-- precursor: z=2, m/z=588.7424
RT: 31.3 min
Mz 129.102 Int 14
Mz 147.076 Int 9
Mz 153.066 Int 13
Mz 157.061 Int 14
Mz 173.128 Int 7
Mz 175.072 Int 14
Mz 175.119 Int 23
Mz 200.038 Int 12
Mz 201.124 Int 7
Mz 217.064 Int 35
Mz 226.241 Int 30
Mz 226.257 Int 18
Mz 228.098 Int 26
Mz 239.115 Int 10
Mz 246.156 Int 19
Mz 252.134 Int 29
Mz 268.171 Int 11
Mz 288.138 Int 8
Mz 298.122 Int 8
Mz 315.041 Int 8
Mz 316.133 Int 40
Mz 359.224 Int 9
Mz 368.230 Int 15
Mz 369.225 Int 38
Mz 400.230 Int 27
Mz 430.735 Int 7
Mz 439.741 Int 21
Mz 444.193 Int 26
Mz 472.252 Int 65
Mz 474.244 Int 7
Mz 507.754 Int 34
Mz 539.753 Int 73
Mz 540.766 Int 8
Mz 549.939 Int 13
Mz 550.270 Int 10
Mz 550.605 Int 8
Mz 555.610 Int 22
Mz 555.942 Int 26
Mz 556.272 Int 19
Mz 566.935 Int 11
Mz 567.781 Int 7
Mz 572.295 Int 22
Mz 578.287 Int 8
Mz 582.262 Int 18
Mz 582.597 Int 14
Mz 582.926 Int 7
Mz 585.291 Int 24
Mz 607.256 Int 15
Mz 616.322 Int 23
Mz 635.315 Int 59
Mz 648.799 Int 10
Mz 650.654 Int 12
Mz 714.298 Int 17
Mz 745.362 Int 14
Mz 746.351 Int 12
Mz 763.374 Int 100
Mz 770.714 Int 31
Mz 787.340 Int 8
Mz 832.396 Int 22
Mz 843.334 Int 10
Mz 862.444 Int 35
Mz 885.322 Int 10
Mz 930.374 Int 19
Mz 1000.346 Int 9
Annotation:
175.119: y1
246.156: y2
472.252: y4
635.315: y5
763.374: y6
862.444: y7
315.041: b2
745.362: y6-18
746.351: y6-17
217.064: b2-98
316.133: b3-98
444.193: b4-98
607.256: b5-98
539.753: precursor-98^2
Potential peptides:
* S(+79.97)M(+15.99)VQYPEAR (secure)
Modifications: phosphorylation on S1 and oxidation on M2
Elemental formula: C46H74N13O19PS
Mass error: +1.7 ppm
Matched intensity: 40%
Precursor neutral mass: 1175.470 Da
Stretches of unproven order: S1-M2, P6-E7

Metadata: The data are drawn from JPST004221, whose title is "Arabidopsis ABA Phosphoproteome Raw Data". Taxonomy: Arabidopsis thaliana. Sample conditions: strain: Col-0; genotype: wild type; material: root; treatment: abscisic acid (ABA); dose: 50 µM; time: 0 min; extract: phosphopeptide enrichment (HAMMOC). The digestion used trypsin. Fragmentation: HCD; instrument: Q Exactive.